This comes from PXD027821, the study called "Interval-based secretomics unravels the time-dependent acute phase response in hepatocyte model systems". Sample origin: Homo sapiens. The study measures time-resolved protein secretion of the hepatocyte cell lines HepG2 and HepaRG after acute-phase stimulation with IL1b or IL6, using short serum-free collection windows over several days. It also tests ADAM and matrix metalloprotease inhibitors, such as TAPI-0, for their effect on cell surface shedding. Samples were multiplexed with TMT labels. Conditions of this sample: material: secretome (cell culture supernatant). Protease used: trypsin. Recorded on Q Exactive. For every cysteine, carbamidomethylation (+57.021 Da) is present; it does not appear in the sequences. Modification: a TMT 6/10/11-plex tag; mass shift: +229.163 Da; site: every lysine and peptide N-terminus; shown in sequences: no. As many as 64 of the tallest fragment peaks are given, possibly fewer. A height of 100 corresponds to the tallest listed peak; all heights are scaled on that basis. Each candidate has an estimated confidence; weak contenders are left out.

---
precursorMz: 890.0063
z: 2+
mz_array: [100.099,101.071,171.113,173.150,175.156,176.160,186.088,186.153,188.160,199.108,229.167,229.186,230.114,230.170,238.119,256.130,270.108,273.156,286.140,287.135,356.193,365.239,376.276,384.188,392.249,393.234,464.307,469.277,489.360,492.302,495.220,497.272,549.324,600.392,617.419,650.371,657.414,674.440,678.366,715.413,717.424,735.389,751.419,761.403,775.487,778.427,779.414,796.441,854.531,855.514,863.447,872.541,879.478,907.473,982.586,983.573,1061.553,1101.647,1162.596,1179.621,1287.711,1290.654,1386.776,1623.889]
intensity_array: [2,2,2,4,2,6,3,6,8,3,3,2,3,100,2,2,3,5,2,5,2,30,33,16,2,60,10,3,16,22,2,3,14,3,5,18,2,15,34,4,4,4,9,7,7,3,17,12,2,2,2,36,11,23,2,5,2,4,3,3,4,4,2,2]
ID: YVGETQPTGQIK, high
Precursor mass error: +0.0 ppm
Matched intensity: 86%
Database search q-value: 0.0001
Species: Homo sapiens
Order taken from the database: none
Assigned peaks: 101.07 [immonium Q]; 171.11 [PT-28 internal]; 186.09 [GQ internal]; 199.11 [PT internal]; 230.11 [TQ internal]; 230.17 [tag ion]; 238.12 [PTG-18 internal]; 256.13 [PTG internal]; 286.14 [VGE internal]; 287.14 [TGQ internal]; 365.24 [a1]; 376.28 [y1]; 384.19 [QPTG internal]; 393.23 [b1]; 464.31 [a2]; 489.36 [y2]; 492.30 [b2]; 497.27 [PTGQI internal]; 549.32 [b3]; 600.39 [y3-17]; 617.42 [y3]; 650.37 [a4]; 657.41 [y4-17]; 674.44 [y4]; 678.37 [b4]; 751.42 [a5]; 761.40 [b5-18]; 775.49 [y5]; 779.41 [b5]; 854.53 [y6-18]; 855.51 [y6-17]; 872.54 [y6]; 879.48 [a6]; 907.47 [b6]; 982.59 [y7-18]; 983.57 [y7-17]; 1101.65 [y8]; 1162.60 [b9]; 1287.71 [y10]; 1290.65 [b10]; 1386.78 [y11]